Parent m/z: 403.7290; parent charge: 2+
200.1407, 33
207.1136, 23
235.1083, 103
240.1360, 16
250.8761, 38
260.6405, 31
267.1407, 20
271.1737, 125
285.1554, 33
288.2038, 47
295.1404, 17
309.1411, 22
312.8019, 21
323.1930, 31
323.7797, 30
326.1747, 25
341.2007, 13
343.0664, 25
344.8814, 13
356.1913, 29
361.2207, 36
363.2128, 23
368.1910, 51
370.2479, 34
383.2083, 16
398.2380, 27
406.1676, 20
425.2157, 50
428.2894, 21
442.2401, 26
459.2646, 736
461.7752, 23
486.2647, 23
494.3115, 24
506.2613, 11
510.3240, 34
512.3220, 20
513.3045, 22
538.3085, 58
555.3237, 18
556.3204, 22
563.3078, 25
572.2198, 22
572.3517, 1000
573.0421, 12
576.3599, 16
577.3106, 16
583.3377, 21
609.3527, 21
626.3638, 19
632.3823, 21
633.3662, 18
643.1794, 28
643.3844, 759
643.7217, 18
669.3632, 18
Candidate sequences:
- YAIGNLR [99%]
PTMs: none
Chemical formula: C36H59N11O10
Monoisotopic mass: 805.4446 Da
Mass error: -1.5 ppm
Protein match: Chitooligosaccharide deacetylase (CCNA_01180, A0A0H3C7H9)
Position in protein: 698-704
Protein's organism: Caulobacter vibrioides
Neutral mass: 805.443 Da
Order not fixed by the main ion series: G4-N5, L6-R7
Marked peaks: 288.2038 y2, 459.2646 y4, 572.3517 y5, 643.3844 y6, 235.1083 b2, 271.1737 y2-NH3, 442.2401 y4-NH3, 555.3237 y5-NH3, 626.3638 y6-NH3, 207.1136 a2, 285.1554 internal IGN, 356.1913 internal AIGN, 398.2380 internal IGNL

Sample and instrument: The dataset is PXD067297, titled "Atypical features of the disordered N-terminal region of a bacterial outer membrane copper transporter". The sample comes from Caulobacter vibrioides NA1000. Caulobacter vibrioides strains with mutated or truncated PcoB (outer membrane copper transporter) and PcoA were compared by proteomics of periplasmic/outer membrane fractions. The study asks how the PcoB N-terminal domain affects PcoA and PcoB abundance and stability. The digest was prepared with trypsin. The data come from timsTOF Pro.